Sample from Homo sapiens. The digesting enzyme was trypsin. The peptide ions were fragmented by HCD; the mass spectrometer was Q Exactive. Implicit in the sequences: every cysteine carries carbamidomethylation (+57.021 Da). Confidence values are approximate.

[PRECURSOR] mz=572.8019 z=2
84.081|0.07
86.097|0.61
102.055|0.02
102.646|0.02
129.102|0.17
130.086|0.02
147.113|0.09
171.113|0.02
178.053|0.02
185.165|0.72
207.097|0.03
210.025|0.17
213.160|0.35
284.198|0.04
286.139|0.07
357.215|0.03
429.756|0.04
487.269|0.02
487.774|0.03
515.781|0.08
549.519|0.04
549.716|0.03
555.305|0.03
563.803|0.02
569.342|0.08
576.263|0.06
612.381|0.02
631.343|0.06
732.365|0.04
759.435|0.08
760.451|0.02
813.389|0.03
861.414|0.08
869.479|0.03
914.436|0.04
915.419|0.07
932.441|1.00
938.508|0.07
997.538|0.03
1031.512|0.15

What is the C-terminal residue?
T, threonine.

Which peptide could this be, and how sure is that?
* IVAERPGTNST - 0.99

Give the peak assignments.
86.097	imm. L/I
102.055	y1-H2O
171.113	internal VA
185.165	a2
207.097	y2
213.160	b2
284.198	b3
563.803	p-H2O++
569.342	b5
576.263	y6
732.365	y7
861.414	y8
914.436	y9-H2O
915.419	y9-NH3
932.441	y9
938.508	b9
1031.512	y10

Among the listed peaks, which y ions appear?
y2, y6, y7, y8, y9 and y10.

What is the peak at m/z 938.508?
m/z 938.508 is due to b9, that is, the first 9 residues (IVAERPGTN), charge 1+.

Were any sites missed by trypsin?
None present.

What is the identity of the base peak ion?
The signal at m/z 932.441 is annotated y9: the last 9 residues (AERPGTNST), charge 1+.